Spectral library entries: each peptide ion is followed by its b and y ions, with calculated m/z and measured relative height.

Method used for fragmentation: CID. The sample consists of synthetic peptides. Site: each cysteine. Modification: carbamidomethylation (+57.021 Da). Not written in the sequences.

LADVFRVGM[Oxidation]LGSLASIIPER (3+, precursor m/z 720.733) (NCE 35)
[300.155, 2] b3
[304.162, 2] y2
[314.195, 1] y5++
[399.224, 1] b4
[401.214, 73] y3
[503.263, 2] b9++
[514.298, 100] y4
[546.292, 3] b5
[559.805, 2] b10++
[588.316, 9] b11++
[627.382, 37] y5
[631.832, 22] b12++
[651.858, 3] y12++
[680.369, 11] y13++
[688.374, 30] b13++
[702.393, 7] b6
[714.414, 58] y6
[767.408, 50] b15++
[785.452, 39] y7
[801.462, 5] b7
[807.953, 2] y15++
[823.950, 45] b16++
[858.483, 2] b8
[880.492, 98] b17++
[881.488, 41] y16++
[898.536, 3] y8
[931.022, 1] y17++
[985.568, 4] y9
[988.535, 5] y18++
[993.540, 1] b19++
[1005.519, 3] b9
[1024.054, 2] y19++
[1042.589, 2] y10
[1118.603, 2] b10
[1175.624, 1] b11
[1262.656, 2] b12

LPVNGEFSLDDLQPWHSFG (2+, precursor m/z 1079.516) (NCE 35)
[424.255, 3] b4
[447.199, 11] y4
[481.277, 2] b5
[610.320, 7] b6
[633.278, 4] y5
[730.331, 100] y6
[757.388, 5] b7
[844.420, 6] b8
[858.389, 6] y7
[924.949, 25] b16++
[957.504, 6] b9
[968.465, 22] b17++
[971.473, 25] y8
[974.447, 4] y17++
[1022.974, 6] y18++
[1042.000, 19] b18++
[1072.531, 1] b10
[1086.500, 7] y9
[1187.558, 24] b11
[1201.527, 17] y10
[1300.642, 11] b12
[1314.611, 9] y11
[1401.643, 22] y12
[1428.701, 39] b13
[1548.712, 13] y13
[1677.754, 2] y14
[1711.833, 3] b15
[1734.776, 6] y15
[1848.891, 5] b16
[1947.887, 2] y17

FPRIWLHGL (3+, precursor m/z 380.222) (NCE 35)
[189.123, 2] y2
[326.182, 1] y3
[350.700, 3] b5++
[439.266, 6] y4
[447.769, 8] y7++
[475.772, 5] b7++
[496.295, 100] y8++
[504.282, 7] b8++
[514.314, 7] b4
[625.346, 1] y5

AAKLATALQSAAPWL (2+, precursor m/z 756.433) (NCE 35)
[318.181, 4] y2
[384.261, 2] b4
[415.234, 58] y3
[455.298, 6] b5
[486.271, 14] y4
[556.345, 5] b6
[557.308, 2] y5
[597.846, 1] b13++
[627.382, 11] b7
[644.340, 9] y6
[685.396, 2] y13++
[690.885, 15] b14++
[740.466, 13] b8
[772.399, 11] y7
[868.525, 16] b9
[885.483, 12] y8
[955.557, 7] b10
[956.520, 6] y9
[1026.594, 19] b11
[1057.568, 6] y10
[1097.631, 100] b12
[1128.605, 2] y11
[1241.689, 2] y12